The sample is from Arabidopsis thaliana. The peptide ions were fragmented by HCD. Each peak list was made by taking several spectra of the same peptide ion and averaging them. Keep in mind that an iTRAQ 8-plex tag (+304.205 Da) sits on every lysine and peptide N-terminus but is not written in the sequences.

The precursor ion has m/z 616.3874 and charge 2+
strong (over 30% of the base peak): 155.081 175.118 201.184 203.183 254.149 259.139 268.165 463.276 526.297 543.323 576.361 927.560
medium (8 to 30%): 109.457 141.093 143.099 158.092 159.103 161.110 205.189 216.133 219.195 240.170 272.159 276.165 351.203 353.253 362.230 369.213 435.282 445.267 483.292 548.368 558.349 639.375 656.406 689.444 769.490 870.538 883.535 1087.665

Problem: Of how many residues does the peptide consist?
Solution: Residue count: 9.

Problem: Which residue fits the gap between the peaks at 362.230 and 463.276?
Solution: Here the gap is 101.046, a match for threonine (T) with its residue mass of 101.048.

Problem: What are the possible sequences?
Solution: GTILPGITR (confidence 0.99)

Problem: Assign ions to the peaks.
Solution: 155.08 internal PG | 158.09 y1-NH3 | 175.12 y1 | 254.15 internal GIT-H2O | 259.14 y2-NH3 | 268.17 internal LPG | 272.16 internal GIT | 276.17 y2 | 362.23 b1 | 369.21 internal PGIT | 435.28 a2 | 445.27 b2-H2O | 463.28 b2 | 526.30 y5-NH3 | 543.32 y5 | 548.37 a3 | 558.35 b3-H2O | 576.36 b3 | 639.38 y6-NH3 | 656.41 y6 | 689.44 b4 | 769.49 y7 | 870.54 y8

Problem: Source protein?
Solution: Branched-chain-amino-acid aminotransferase 5, chloroplastic (BCAT5, Q9FYA6), residues 318 to 326; number of other genes with the same peptide: 2.

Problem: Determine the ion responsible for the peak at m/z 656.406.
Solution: Peak at m/z 656.406, assigned y6: the last 6 residues (LPGITR), charge 1+.

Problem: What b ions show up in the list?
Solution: b1, b2, b3 and b4.

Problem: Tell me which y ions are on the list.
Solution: y1, y2, y5, y6, y7 and y8.